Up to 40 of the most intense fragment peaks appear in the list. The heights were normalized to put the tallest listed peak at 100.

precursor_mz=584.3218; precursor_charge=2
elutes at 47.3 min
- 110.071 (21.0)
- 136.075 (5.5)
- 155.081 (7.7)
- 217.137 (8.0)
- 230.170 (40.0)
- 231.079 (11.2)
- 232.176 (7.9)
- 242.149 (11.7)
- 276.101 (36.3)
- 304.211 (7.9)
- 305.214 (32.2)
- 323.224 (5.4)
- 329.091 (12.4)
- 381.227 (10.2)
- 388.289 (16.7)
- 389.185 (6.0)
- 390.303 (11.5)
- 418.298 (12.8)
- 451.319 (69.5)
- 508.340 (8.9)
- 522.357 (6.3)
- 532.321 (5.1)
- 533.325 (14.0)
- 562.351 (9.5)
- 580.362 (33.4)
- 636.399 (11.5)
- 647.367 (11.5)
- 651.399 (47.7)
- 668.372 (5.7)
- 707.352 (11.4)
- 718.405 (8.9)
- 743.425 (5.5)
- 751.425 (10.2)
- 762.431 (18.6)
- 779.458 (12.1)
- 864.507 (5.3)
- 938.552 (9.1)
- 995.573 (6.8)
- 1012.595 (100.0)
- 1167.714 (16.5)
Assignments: y(1)+ +K[+304.2071] 451.319, y(2)+ +E 580.362, y(3)+ +A 651.399, y(4)+ +Q 779.458, b(3)+ +SGM 276.101, b(4)+ +L 389.185, y(2)-H2O+ 562.351, y(4)-NH3+ 762.431, y(4)-H2O++ 381.227, whole tag 305.214
Suggested sequence: SGMLQAEK[+304.2071]
Estimated confidence: near certain, 99%
Modifications: a TMTpro tag on K8 | Calculated mass: 1166.6290 Da | Precursor mass error: +0.0 ppm | Matched intensity: 40% | Bond coverage: 5 of 7 | Species: Mus musculus | Precursor neutral mass: 1166.629 Da | Residues the ladder does not order: S1-M3

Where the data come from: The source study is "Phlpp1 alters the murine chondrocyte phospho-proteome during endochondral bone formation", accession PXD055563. organism=Mus musculus. Sample details: material: chondrocytes; extract: total protein (unenriched); fraction: 06. Digestion enzyme: trypsin. Instrument used: Orbitrap Fusion Lumos.